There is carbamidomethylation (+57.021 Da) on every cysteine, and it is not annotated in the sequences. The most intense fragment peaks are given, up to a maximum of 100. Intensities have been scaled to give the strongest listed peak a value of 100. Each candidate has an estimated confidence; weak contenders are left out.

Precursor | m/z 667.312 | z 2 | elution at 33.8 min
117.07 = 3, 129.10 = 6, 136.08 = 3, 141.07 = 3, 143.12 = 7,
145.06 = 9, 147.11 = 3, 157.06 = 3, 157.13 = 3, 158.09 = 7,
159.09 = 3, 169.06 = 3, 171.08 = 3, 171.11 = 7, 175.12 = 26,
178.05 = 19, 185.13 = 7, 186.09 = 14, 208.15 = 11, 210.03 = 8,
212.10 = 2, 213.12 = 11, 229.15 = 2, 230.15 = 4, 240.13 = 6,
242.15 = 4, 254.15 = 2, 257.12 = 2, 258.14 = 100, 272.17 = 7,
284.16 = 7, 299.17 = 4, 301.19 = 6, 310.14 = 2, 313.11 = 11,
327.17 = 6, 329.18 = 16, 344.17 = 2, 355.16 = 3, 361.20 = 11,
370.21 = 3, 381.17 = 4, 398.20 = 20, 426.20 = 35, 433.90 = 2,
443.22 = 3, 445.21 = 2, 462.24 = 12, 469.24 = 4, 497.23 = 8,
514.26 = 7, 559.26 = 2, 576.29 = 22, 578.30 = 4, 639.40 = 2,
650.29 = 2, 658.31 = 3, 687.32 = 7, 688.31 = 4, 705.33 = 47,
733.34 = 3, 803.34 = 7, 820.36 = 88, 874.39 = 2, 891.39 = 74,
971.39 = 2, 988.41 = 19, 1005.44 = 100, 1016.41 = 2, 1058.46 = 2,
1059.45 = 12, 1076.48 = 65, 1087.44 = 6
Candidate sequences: {"SGLANADENTWR": "99%"}
Modified residues: none
Chemical formula: C55H84N18O21
Bond coverage: 10 of 11
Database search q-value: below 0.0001
Protein match: Glucose-6-phosphate 1-dehydrogenase (zwf, A0A9R0U899)
Taxon: Amycolatopsis mediterranei
Measured neutral mass: 1332.609 Da
Order not fixed by the main ion series: S1-G2
Fragment assignments: 175.12 (y1) | 361.20 (y2) | 462.24 (y3) | 576.29 (y4) | 705.33 (y5) | 820.36 (y6) | 891.39 (y7) | 1005.44 (y8) | 1076.48 (y9) | 145.06 (b2) | 258.14 (b3) | 329.18 (b4) | 443.22 (b5) | 514.26 (b6) | 158.09 (y1-NH3) | 344.17 (y2-NH3) | 445.21 (y3-NH3) | 559.26 (y4-NH3) | 687.32 (y5-H2O) | 688.31 (y5-NH3) | 803.34 (y6-NH3) | 988.41 (y8-NH3) | 1058.46 (y9-H2O) | 1059.45 (y9-NH3) | 240.13 (b3-H2O) | 426.20 (b5-NH3) | 497.23 (b6-NH3) | 117.07 (a2) | 230.15 (a3) | 301.19 (a4) | 658.31 (prec-H2O++) | 143.12 (internal-GL-CO) | 157.13 (internal-LA-CO) | 171.11 (internal-GL) | 185.13 (internal-LA) | 186.09 (internal-AN) | 242.15 (internal-GLA) | 257.12 (internal-ANA) | 299.17 (internal-LAN) | 370.21 (internal-LANA) | 159.09 (imm W)

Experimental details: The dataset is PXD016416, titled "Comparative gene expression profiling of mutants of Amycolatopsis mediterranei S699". The sample material stems from Amycolatopsis mediterranei S699. The sample: material: cells. Cleaved with trypsin. What were the spectra measured on? Q Exactive.